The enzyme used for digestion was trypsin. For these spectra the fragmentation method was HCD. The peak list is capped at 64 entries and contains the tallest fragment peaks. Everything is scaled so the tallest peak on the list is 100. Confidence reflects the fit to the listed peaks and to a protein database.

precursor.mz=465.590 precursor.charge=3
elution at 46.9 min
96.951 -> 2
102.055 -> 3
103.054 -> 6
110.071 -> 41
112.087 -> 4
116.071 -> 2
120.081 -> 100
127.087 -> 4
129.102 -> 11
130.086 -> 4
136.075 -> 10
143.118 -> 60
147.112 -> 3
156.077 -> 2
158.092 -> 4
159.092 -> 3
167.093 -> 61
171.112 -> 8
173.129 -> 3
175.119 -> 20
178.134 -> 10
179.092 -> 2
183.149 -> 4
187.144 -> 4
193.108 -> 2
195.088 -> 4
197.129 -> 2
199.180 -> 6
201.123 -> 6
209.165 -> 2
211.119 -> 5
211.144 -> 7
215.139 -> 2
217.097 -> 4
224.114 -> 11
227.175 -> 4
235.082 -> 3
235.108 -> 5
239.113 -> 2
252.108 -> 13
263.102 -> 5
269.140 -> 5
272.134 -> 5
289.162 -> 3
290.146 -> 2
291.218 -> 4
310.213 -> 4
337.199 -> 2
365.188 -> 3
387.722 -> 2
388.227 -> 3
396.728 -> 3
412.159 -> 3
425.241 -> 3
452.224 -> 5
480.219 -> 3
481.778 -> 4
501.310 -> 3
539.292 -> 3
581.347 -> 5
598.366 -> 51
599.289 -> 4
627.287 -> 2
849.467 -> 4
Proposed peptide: GLFDLGH[+57.0215]PLVNR
Confidence in the match: strong, 90%
Not ruled out: none close
PTMs: carbamidomethylation on H7
Calculated mass: 1393.7466 Da
Share of listed intensity explained: 65%
Bonds covered: 10 of 11
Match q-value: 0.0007
Precursor neutral mass: 1393.748 Da
Order not fixed by the main ion series: G1-L2
Assignments: y1 175.119, y2 289.162, y3 388.227, y4 501.310, y5 598.366, y6++ 396.728, y7 849.467, y7++ 425.241, y8++ 481.778, y9++ 539.292, b2 171.112, y1-NH3 158.092, y2-NH3 272.134, y5-NH3 581.347, a2 143.118, internal-PL-CO 183.149, internal-PL 211.144, internal-GH[+57.0215]-CO 224.114, internal-FD-CO 235.108, internal-GH[+57.0215] 252.108, internal-FD 263.102, internal-PLV 310.213, internal-DLGH[+57.0215] 480.219, imm. H 110.071, imm. R-NH3 112.087, imm. F 120.081